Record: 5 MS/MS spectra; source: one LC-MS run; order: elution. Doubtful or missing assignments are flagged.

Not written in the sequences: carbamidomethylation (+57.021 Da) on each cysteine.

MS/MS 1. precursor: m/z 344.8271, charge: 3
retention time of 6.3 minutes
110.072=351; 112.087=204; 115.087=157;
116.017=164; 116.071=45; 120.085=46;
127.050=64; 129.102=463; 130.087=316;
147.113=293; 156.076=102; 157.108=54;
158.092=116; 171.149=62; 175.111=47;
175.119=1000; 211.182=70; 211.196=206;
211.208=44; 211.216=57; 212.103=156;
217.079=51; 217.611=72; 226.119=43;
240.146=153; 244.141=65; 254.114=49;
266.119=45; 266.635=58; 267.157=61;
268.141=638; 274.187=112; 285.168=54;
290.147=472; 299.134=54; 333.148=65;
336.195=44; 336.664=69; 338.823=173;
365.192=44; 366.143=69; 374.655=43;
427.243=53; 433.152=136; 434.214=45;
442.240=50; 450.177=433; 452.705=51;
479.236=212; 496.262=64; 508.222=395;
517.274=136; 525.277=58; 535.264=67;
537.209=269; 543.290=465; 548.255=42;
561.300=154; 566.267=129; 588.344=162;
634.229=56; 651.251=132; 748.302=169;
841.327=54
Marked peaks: y1+ 175.119, y2+ 290.147, y3+ 450.177, y4+ 537.209, y5+ 651.251, y6+ 748.302, y6++ 374.655, y7++ 452.705, b2+ 285.168, b4+ 496.262, y1-H2O+ 157.108, y1-NH3+ 158.092, y3-NH3+ 433.152, y3-NH3++ 217.079, y5-NH3+ 634.229, y6-NH3++ 366.143, b2-H2O+ 267.157, b2-NH3+ 268.141, b3-NH3+ 365.192, b4-NH3+ 479.236, b5-NH3+ 566.267, b7-NH3+ 841.327, precursor-H2O+++ 338.823, PN internal 212.103, PNS internal 299.134, imm. R-NH3 112.087
ID: QRPNSCDR - almost certain, 99%
Protein match: Late cornified envelope protein 3D (LCE3D, Q9BYE3)

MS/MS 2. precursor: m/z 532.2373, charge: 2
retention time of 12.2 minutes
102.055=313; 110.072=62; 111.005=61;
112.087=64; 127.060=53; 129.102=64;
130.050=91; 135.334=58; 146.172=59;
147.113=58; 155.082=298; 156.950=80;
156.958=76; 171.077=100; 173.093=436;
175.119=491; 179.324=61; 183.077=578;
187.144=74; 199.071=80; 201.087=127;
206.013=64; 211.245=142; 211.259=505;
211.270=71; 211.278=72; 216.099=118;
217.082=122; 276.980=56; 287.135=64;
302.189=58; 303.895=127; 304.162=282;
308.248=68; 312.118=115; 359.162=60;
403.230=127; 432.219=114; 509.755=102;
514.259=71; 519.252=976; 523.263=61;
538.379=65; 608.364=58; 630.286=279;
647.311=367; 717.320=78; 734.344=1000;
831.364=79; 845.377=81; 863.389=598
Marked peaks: y1+ 175.119, y2+ 304.162, y3+ 432.219, y4+ 519.252, y5+ 647.311, y6+ 734.344, y7+ 863.389, b2+ 201.087, y2-NH3+ 287.135, y5-NH3+ 630.286, y6-NH3+ 717.320, y6-NH3++ 359.162, y7-H2O+ 845.377, b2-H2O+ 183.077, b3-H2O+ 312.118, a1+ 102.055, a2+ 173.093, ES-H2O internal 199.071, SQ internal 216.099, ES internal 217.082, imm. R-NH3 112.087
ID: Q[Deamidated]AESQSQER - almost certain, 99%
Protein match: Cornulin (CRNN, Q9UBG3)

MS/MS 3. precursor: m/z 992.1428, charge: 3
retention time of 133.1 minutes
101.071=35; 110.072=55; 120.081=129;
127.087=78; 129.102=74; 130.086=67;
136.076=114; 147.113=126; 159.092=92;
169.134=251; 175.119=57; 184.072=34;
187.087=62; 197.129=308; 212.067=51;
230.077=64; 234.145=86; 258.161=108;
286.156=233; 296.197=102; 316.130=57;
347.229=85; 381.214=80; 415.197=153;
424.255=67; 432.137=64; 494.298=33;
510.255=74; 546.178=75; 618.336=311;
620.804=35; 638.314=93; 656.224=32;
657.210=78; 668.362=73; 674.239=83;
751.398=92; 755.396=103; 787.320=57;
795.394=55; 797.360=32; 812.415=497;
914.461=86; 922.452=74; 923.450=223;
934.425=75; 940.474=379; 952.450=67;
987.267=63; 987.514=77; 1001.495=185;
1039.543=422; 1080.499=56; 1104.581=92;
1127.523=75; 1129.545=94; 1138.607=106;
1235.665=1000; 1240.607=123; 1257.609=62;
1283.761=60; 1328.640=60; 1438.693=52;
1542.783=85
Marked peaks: y1+ 147.113, y3+ 347.229, y4+ 494.298, y6+ 668.362, y7+ 755.396, y8+ 812.415, y9+ 940.474, y10+ 1039.543, y11+ 1138.607, y12+ 1235.665, y12++ 618.336, b2+ 286.156, b3+ 415.197, b8+ 952.450, b9+ 1080.499, y1-H2O+ 129.102, y1-NH3+ 130.086, y8-NH3+ 795.394, y9-NH3+ 923.450, b8-H2O+ 934.425, a2+ 258.161, PV-CO internal 169.134, PV internal 197.129, DN internal 230.077, PVV internal 296.197, WE internal 316.130, PVVQ internal 424.255, SDND internal 432.137, imm. Q 101.071, imm. F 120.081, imm. Y 136.076, imm. W 159.092
ID: VWEYSSSIQNSDNDLPVVQGSSSFSLK at M+1 - about even, 60%; alternatively VWEYSSSIQNSDN[Deamidated]DLPVVQGSSSFSLK - less likely, 15%; alternatively VWEYSSSIQN[Deamidated]SDNDLPVVQGSSSFSLK - less likely, 10%
Protein match: Tripartite motif-containing protein 29 (TRIM29, Q14134)

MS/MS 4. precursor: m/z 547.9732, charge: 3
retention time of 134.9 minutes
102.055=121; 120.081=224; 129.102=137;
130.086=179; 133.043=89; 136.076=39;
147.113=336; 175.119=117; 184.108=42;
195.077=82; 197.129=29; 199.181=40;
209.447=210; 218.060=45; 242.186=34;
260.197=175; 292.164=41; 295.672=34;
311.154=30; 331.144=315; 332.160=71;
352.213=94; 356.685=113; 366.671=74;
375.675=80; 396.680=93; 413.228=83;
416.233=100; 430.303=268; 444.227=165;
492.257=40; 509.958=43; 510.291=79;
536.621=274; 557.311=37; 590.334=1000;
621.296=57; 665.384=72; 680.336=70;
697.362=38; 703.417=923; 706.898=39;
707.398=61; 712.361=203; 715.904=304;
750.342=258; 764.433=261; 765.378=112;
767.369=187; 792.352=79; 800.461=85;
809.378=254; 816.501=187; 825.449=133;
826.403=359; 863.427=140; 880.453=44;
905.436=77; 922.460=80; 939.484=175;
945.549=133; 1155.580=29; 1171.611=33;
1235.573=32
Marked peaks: y1+ 147.113, y2+ 260.197, y4+ 430.303, y5+ 590.334, y5++ 295.672, y6+ 703.417, y6++ 352.213, y7+ 816.501, y8+ 945.549, y11++ 665.384, y12++ 715.904, y13++ 764.433, y13+++ 509.958, b6+ 697.362, b7+ 826.403, b8+ 939.484, y1-H2O+ 129.102, y1-NH3+ 130.086, y2-H2O+ 242.186, y12-H2O++ 706.898, y12-NH3++ 707.398, b2-NH3+ 195.077, b6-NH3+ 680.336, b7-NH3+ 809.378, b8-NH3+ 922.460, a2+ 184.108, CG internal 218.060, ICG internal 331.144, IICG internal 444.227, PTRVEE internal 712.361, imm. E 102.055, imm. C(cam) 133.043, y13+++ M+1 510.291
ID: NPTRVEEIICGLIK - almost certain, 99%
Protein match: Cytosolic 5'-nucleotidase 3A (NT5C3A, Q9H0P0)

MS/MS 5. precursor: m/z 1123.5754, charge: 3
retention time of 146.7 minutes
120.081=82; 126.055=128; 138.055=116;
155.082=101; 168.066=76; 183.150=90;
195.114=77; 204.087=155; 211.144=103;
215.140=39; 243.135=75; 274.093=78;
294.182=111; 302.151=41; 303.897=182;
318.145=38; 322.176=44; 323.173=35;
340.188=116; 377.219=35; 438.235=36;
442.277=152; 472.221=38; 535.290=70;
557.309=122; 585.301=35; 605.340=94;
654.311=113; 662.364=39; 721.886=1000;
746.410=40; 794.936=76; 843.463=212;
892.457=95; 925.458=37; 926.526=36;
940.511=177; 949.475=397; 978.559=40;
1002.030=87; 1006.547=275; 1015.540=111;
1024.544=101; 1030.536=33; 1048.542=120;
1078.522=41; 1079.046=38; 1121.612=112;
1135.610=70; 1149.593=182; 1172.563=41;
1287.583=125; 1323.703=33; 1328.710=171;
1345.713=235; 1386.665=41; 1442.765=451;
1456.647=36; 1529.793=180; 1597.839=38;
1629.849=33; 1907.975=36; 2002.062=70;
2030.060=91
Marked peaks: y4+ 442.277, y5+ 605.340, y8+ 892.457, y9+ 949.475, y10+ 1048.542, y11+ 1149.593, y13+ 1345.713, y14+ 1442.765, y14++ 721.886, y15+ 1529.793, b2+ 243.135, b3+ 340.188, y10-H2O+ 1030.536, y21-H2O++ 1079.046, b3-H2O+ 322.176, a2+ 215.140, PG internal 155.082, IP-CO internal 183.150, PP internal 195.114, IP internal 211.144, PPV internal 294.182, imm. F 120.081
ID: EIPLPGPSSLDSFGNLDVSPPVTVGGTEYPLGR at M+1 - more likely than not, 80%; alternatively EIPLPGPSSLDSFGN[Deamidated]LDVSPPVTVGGTEYPLGR - less likely, 5%
A deamidated peptide is hard to tell from a heavier isotope of the unmodified one.
Protein match: Protein-arginine deiminase type-1 (PADI1, Q9ULC6)

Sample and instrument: The sample originates from Homo sapiens. Experimental condition: material: stimulated saliva; extract: LysC and trypsin digest; method: nano-LC C18 reversed phase, Q Exactive HF, top12 DDA HCD. Digestion: trypsin. Fragmented using HCD.